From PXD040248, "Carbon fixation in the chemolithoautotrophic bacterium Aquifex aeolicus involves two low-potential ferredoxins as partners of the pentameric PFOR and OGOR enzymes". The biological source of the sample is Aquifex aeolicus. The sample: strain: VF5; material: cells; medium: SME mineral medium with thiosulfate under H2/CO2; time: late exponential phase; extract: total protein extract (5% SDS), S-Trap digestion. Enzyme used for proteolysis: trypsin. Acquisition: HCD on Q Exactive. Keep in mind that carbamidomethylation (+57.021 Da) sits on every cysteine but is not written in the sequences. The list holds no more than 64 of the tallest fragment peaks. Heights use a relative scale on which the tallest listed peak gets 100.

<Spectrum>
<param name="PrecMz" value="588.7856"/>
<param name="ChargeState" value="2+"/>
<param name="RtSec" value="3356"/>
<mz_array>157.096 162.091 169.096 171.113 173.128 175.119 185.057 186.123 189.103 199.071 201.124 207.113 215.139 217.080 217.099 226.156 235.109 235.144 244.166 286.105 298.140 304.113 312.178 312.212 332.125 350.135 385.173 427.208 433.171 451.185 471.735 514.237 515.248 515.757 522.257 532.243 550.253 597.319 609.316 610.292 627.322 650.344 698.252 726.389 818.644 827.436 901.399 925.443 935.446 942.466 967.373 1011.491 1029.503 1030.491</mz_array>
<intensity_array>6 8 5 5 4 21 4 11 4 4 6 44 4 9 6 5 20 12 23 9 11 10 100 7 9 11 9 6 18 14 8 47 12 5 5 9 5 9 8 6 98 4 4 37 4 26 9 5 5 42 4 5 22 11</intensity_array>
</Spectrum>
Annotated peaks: internal TV-CO = 173.128, y1 = 175.119, internal DT-H2O = 199.071, internal TV = 201.124, a2 = 207.113, internal DT = 217.080, b2-H2O = 217.099, b2 = 235.109, internal SDT-H2O = 286.105, internal SDT = 304.113, y2 = 312.178, b3-H2O = 332.125, b3 = 350.135, y3 = 427.208, b4-H2O = 433.171, b4 = 451.185, y8²⁺ = 471.735, y4 = 514.237, y9²⁺ = 515.248, a5 = 522.257, b5-H2O = 532.243, b5 = 550.253, y5-H2O = 609.316, y5-NH3 = 610.292, y5 = 627.322, y6 = 726.389, y7 = 827.436, y8-NH3 = 925.443, y8 = 942.466, y9-H2O = 1011.491, y9 = 1029.503
Candidate: FSDTVLSDHR
P(correct): 99%
Chemical formula: C50H77N15O18
Bonds covered: 9 of 9
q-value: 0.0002
Source protein: Large ribosomal subunit protein uL10 (rplJ, O67760)
Species: Aquifex aeolicus
Peptide ends: one end was not made by the enzyme